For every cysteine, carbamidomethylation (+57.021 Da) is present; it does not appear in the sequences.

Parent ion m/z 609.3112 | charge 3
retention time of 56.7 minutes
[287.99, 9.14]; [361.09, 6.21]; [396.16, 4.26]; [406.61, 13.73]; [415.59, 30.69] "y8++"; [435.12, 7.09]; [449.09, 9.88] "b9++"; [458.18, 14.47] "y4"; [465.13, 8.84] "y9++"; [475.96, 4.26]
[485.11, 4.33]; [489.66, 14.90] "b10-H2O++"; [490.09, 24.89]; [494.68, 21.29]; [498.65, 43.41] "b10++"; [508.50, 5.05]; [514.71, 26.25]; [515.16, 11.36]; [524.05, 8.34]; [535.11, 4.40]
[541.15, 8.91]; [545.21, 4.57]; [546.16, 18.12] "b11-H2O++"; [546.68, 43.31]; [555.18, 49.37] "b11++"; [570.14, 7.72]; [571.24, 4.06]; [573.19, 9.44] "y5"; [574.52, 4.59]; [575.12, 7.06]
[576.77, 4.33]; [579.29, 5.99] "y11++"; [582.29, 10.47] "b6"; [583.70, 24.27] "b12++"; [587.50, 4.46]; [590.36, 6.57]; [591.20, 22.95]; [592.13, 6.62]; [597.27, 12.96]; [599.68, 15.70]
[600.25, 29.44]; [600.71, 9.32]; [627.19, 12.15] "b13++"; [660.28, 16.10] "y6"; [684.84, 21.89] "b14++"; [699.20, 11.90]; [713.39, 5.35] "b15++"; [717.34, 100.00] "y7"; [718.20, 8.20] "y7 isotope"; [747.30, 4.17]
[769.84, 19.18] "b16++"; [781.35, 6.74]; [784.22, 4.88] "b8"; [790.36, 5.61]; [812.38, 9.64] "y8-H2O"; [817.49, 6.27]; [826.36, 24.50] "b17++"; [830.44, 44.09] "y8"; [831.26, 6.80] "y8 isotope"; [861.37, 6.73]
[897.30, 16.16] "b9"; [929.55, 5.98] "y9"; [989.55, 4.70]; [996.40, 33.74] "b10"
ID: MHAAGNSDLVIGSDGLIR (confidence 0.99)
Molecular formula: C76H128N24O26S
Theoretical neutral mass: 1824.9152 Da
Precursor error: -1.9 ppm
Backbone bonds with an ion: 12 of 17
Observed mass: 1824.912 Da
Residues the ladder does not order: M1-N6

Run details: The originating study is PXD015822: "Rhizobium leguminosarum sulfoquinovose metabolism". Species sampled: Rhizobium cf. leguminosarum. Enzymatic digestion was performed using trypsin. Precursors were fragmented using CID; instrument: LTQ Orbitrap Elite. Fragment m/z values are accurate only to about 0.5.